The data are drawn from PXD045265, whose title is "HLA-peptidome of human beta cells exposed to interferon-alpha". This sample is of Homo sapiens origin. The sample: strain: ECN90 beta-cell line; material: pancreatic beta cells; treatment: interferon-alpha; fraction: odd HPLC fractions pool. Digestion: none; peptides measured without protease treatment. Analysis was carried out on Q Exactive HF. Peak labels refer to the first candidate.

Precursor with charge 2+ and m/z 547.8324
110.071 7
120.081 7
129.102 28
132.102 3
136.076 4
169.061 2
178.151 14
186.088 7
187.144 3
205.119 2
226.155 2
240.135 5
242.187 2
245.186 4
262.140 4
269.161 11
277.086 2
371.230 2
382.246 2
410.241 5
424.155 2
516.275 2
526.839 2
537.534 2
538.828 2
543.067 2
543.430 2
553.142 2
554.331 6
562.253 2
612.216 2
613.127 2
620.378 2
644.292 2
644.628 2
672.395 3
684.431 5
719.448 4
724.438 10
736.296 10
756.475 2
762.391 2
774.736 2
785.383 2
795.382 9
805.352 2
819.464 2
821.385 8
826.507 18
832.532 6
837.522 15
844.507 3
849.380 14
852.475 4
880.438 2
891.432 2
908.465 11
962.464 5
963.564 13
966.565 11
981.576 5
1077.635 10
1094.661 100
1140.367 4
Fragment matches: 132.102 y1; 269.161 y2; 382.246 y3; 554.331 y5; 724.438 y7; 837.522 y8; 966.565 y9; 371.230 b3; 826.507 b8; 963.564 b9; 240.135 b2-H2O; 410.241 b4-H2O; 538.828 precursor-H2O^2; 1094.661 precursor; 110.071 imm H
Leading candidate: KELGITALHI (99%)
Elemental formula: C50H87N13O14 | Mass error: +0.6 ppm | Explained intensity: 49% | Protein: Small ribosomal subunit protein uS11 (RPS14, P62263) | Location: 86-95 | Order not shown by the fragments: G4-I5, T6-A7